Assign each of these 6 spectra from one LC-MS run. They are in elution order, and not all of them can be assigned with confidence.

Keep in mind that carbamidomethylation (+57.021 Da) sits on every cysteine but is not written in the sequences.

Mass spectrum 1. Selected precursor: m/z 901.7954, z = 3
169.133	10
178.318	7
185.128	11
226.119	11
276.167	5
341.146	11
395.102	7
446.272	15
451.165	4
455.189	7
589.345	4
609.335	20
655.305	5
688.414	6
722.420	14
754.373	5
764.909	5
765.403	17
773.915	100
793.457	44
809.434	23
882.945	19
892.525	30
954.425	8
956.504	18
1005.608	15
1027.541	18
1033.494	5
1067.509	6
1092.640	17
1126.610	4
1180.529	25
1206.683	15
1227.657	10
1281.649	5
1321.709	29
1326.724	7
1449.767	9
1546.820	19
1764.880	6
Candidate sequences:
- HGPLALVDDDM(+15.99)PVVTVAPNNELLEK isolated at M+1 - 90%
Intensity explained: 16%
Residues the ladder does not order: H1-L6, P12-V13, P18-K25
Peak assignments: 589.35 b6, 688.41 b7, 956.50 y8, 1027.54 y9, 1033.49 b10, 1126.61 y10, 1180.53 b11, 1227.66 y11, 1326.72 y12

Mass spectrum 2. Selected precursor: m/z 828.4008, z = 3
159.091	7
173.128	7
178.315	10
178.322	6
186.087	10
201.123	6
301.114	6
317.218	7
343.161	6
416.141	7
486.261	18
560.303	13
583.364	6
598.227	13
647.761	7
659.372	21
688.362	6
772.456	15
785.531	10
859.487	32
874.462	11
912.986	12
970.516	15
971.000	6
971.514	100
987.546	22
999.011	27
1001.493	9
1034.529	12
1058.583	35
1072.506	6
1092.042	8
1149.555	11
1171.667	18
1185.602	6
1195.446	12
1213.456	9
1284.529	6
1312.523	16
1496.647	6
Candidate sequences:
- ANDDAGDGTTTATVLAQSIVNEGLK with a sodium ion in place of a proton (+21.982 Da) (unlocalised) - 90%
Peak assignments: 173.13 int. TV-CO, 186.09 b2, 201.12 int. TV, 301.11 b3, 317.22 y3, 343.16 int. VNE, 416.14 b4, 560.30 y5, 659.37 y6, 772.46 y7, 859.49 y8, 987.55 y9, 999.01 y20++, 1034.53 y21++, 1058.58 y10, 1092.04 y22++, 1149.56 y23++, 1171.67 y11, 1195.45 b13-H2O, 1213.46 b13, 1284.53 a14, 1312.52 b14, 1496.65 b16

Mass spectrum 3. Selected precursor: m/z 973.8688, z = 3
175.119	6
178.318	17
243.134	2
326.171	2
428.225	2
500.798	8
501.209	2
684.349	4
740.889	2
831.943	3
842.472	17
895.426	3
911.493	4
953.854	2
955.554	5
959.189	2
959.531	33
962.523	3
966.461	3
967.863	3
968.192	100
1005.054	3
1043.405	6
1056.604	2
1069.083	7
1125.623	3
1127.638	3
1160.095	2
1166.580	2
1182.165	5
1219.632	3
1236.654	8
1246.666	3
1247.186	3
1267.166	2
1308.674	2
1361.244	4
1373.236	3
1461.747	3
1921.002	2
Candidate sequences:
- (+43.01)-RVEELIGAPIDIISTGPDRNETIVLR - 35%
- something unlisted - 65%
Peak assignments: 175.12 y1, 243.13 int. EL, 326.17 int. PID, 428.23 b3, 500.80 y8++, 842.47 y15++, 911.49 b8, 967.86 p-H2O+++, 968.19 p-NH3+++, 1005.05 y18++, 1069.08 y20++, 1125.62 y21++, 1160.10 b21++, 1182.17 y22++, 1219.63 b11-NH3, 1236.65 b11, 1267.17 b23++, 1373.24 b25++

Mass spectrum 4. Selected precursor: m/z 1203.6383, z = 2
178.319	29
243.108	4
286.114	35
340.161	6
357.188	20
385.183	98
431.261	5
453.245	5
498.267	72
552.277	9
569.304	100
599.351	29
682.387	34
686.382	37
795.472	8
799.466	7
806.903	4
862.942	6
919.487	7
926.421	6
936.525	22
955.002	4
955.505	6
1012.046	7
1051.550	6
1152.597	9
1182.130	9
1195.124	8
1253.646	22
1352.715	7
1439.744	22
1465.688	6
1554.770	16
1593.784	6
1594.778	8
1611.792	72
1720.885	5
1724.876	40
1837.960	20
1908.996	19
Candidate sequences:
- (+43.01)-GANVLALLGDSVTTDHISPAGNIK - 90%
Intensity explained: 93%
Residues the ladder does not order: G1-N3, P19-A20, G21-K24
Peak assignments: 243.11 int. AGN, 286.11 b3, 340.16 int. PAGN, 357.19 a4, 385.18 b4, 431.26 y4, 453.25 int. PAGNI, 498.27 b5, 552.28 b6-NH3, 569.30 b6, 599.35 y6, 682.39 b7, 686.38 y7, 795.47 b8, 799.47 y8, 862.94 y17++, 919.49 y18++, 936.53 y9, 955.00 y19++, 955.51 y19++ isotope, 1051.55 y10, 1152.60 y11, 1195.12 p-NH3++, 1253.65 y12, 1352.72 y13, 1439.74 y14, 1554.77 y15, 1593.78 y16-H2O, 1594.78 y16-NH3, 1611.79 y16, 1720.89 b17, 1724.88 y17, 1837.96 y18, 1909.00 y19

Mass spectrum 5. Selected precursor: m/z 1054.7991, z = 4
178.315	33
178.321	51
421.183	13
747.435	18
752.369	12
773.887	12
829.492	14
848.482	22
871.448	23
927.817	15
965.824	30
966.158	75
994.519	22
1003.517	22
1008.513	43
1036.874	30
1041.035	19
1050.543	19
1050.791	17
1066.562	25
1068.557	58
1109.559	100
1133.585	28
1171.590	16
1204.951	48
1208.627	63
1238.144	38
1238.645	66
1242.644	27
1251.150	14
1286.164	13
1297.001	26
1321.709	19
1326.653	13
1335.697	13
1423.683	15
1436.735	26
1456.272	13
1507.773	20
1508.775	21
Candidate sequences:
- VGAYLFVDMAHVAGLVAAGVYPN(+0.98)PVPYADVVTTTTHKTLR isolated at M+1 - 35%
- VGAYLFVDMAHVAGLVAAGVYPNPVPYADVVTTTTHKTLR isolated at M+2 - 15%
- something unlisted - 50%
Deamidation and a 13C precursor both add about 1 Da.
Peak assignments (best match): 1242.64 y23-NH3++, 1251.15 y23++

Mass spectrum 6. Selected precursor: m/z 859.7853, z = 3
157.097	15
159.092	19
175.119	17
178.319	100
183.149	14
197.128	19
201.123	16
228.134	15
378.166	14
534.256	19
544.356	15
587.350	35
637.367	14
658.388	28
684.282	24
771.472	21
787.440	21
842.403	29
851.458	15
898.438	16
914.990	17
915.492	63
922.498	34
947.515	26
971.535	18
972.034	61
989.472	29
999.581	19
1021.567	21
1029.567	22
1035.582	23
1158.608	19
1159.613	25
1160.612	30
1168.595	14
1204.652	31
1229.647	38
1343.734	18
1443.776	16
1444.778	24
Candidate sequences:
- QDPTGPFVFPAYSAVEVIAGGIAAAK isolated at M+1 - 60%
- something unlisted - 40%
Peak assignments: 201.12 y2-NH3, 587.35 y7, 658.39 y8, 771.47 y9, 842.40 b8, 989.47 b9, 999.58 y11, 1158.61 y24-NH3++

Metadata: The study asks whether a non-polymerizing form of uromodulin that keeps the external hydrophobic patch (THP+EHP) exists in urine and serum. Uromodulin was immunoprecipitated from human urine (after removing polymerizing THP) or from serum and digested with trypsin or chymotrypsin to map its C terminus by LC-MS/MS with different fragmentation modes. Conditions of this sample: organism: Homo sapiens; method: Orbitrap Fusion Lumos, trypsin digest, EThcD. Protease for the digest: trypsin. Peptides were fragmented with HCD.